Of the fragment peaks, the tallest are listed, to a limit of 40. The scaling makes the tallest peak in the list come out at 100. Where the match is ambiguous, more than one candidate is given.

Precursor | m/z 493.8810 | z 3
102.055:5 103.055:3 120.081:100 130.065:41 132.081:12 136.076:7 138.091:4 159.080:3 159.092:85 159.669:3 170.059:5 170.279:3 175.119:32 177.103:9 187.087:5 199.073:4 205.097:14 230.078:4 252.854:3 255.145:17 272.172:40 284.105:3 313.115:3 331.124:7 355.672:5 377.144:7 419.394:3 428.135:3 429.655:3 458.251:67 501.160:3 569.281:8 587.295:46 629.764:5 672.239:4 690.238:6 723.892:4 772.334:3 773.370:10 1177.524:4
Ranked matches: {"FGGDTDNWEWPR": "near certain"}
PTMs: none | Formula: C67H86N18O21 | Error: -0.2 ppm | Explained intensity: 79% | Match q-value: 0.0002 | Neutral mass: 1478.621 Da | Order taken from the database: F1-G2, G3-D4, T5-N7
Peak identities:
m/z 102.055: immonium E
m/z 120.081: immonium F
m/z 159.092: immonium W
m/z 175.119: y1
m/z 177.103: a2
m/z 187.087: b2-H2O
m/z 205.097: b2
m/z 230.078: internal-DN
m/z 255.145: y2-NH3
m/z 272.172: y2
m/z 313.115: internal-TDN-H2O
m/z 331.124: internal-TDN
m/z 377.144: b4
m/z 458.251: y3
m/z 569.281: y4-H2O
m/z 587.295: y4
m/z 629.764: y10-NH3^2
m/z 690.238: b7-NH3
m/z 773.370: y5

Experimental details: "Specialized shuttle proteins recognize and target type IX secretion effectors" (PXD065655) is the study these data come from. Sample organism: Flavobacterium johnsoniae. Conditions of this sample: strain: CJ1827 (streptomycin-resistant derivative of ATCC 17061); material: cell lysate; medium: Casitone Yeast Extract (CYE); extract: anti-GFP co-immunoprecipitation after DSSO cross-linking. Proteins were cut into peptides with trypsin. Tandem mass spectra were obtained on Q Exactive Plus. These are deconvoluted peaks, so an ion of higher charge, the precursor included, can appear at its 1+ m/z.